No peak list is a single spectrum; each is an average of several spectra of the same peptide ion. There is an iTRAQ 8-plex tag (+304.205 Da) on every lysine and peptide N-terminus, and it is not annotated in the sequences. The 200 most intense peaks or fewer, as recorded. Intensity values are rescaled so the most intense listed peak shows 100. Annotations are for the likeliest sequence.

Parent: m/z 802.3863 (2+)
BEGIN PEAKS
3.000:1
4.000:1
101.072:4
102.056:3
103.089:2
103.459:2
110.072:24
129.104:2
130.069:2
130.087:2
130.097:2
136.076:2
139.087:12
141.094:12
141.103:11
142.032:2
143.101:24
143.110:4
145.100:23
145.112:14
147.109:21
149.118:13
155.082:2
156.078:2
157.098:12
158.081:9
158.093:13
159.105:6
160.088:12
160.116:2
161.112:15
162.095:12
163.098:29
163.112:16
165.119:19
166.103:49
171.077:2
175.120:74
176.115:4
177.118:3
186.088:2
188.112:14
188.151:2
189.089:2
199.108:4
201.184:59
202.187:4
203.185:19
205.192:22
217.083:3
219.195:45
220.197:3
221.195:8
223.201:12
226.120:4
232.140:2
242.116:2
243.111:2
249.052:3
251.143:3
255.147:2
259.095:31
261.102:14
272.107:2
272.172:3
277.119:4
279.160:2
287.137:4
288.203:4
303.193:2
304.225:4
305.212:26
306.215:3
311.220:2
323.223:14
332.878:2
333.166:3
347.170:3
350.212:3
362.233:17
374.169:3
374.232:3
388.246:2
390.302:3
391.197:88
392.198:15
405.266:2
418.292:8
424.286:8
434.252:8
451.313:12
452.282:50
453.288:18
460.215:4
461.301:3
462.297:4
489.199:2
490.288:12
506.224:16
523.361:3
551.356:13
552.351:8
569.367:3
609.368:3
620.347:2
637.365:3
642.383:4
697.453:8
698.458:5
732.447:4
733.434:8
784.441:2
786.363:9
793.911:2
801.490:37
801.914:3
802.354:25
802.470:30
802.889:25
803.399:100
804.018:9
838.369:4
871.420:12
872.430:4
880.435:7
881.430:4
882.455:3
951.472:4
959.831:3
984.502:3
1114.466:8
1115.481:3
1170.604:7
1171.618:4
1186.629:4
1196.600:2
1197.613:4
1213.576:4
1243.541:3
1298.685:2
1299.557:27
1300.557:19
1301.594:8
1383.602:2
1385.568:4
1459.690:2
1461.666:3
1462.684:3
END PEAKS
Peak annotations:
391.197 y3
175.120 y1
305.212 cleaved tag
362.233 b1
506.224 y4
392.198 y3 isotope
158.093 y1-NH3
490.288 b2
1114.466 y9
880.435 b5
838.369 y7
462.297 a2
101.072 immonium Q
881.430 b5 isotope
951.472 b6
1213.576 b8
287.137 y2-NH3
637.365 b3
1115.481 y9 isotope
306.215 cleaved tag isotope
609.368 a3
374.169 y3-NH3
102.056 immonium E
620.347 b3-NH3
489.199 y4-NH3
First choice: GQFENAFN(deam)SER - 99%
Mods: deamidation on N8
Monoisotopic mass: 1602.7581 Da
Matched intensity: 21%
Bonds covered: 9 of 10
Source protein: Periplasmic chaperone PpiD (ppiD, P0ADY1)
Protein's organism: Escherichia coli
Residues the ladder does not order: S9-E10

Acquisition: The biological material was derived from Escherichia coli. Fragmentation type: HCD.